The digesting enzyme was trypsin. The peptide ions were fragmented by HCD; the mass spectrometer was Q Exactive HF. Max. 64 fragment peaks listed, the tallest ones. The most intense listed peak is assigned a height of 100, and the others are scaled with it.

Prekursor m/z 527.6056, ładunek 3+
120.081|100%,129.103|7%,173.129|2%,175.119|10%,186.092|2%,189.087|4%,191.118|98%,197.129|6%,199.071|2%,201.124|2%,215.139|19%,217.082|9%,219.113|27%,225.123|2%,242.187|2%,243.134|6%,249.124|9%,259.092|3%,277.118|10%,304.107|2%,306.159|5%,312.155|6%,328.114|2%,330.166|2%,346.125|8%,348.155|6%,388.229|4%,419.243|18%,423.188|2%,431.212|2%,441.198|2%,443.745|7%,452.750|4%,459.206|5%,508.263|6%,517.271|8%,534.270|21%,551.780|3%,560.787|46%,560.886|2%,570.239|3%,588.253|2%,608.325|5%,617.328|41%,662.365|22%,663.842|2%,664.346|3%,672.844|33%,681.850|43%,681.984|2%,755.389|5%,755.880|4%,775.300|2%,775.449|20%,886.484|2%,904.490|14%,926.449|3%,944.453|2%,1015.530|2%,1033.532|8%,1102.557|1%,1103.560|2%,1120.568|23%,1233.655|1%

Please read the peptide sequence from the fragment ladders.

Given a precursor m/z of 527.6056 and a charge of 3+, the neutral mass equals 1579.795 Da.

Starting from water plus a proton (19.018), the y series reads from the C-terminus:
y1 175.119: +156.101 = R
y2 306.159: +131.040 = M
y3 419.243: +113.084 = L/I
y4 534.270: +115.027 = D
y5 662.365: +128.095 = K
y6 775.449: +113.084 = L/I
y7 904.490: +129.041 = E
y8 1033.532: +129.042 = E
y9 1120.568: +87.036 = S
y10 1233.655: +113.087 = L/I
The gap from the last y ion to the whole peptide (MH+) is 347.15, which corresponds to residues left unassigned

The b-ion series, read from the N-terminus, with a start of 1.007 (one proton):
b2 219.113: +218.106 = a gap, perhaps A + F
b3 348.155: +129.042 = E

So far the sequence reads (218.106 Da)ELSEELKDLMR, with masses in place of the unread parts. L is written for L/I.

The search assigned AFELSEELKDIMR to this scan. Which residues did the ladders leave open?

Gap 218.106 -> AF (218.106)
The whole peptide comes to 1579.792 Da, against 1579.795 measured.

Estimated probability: 99%
Annotation: 120.081 = imm(F); 173.129 = int. LS-CO; 175.119 = y1; 189.087 = int. SE-CO; 191.118 = a2; 199.071 = int. SE-H2O; 201.124 = int. LS; 215.139 = int. EL-CO; 217.082 = int. SE; 219.113 = b2; 225.123 = int. EL-H2O; 242.187 = int. LK; 243.134 = int. EL; 249.124 = int. FE-CO; 259.092 = int. EE; 277.118 = int. FE; 306.159 = y2; 312.155 = int. ELS-H2O; 328.114 = int. SEE-H2O; 330.166 = int. ELS; 346.125 = int. SEE; 348.155 = b3; 388.229 = y6++; 419.243 = y3; 443.745 = y7-H2O++; 452.750 = y7++; 459.206 = int. ELSE; 508.263 = y8-H2O++; 517.271 = y8++; 534.270 = y4; 551.780 = y9-H2O++; 560.787 = y9++; 608.325 = y10-H2O++; 617.328 = y10++; 662.365 = y5; 672.844 = y11-H2O++; 681.850 = y11++; 755.389 = y12++; 775.449 = y6; 886.484 = y7-H2O; 904.490 = y7; 1015.530 = y8-H2O; 1033.532 = y8; 1102.557 = y9-H2O; 1103.560 = y9-H2O M+1; 1120.568 = y9; 1233.655 = y10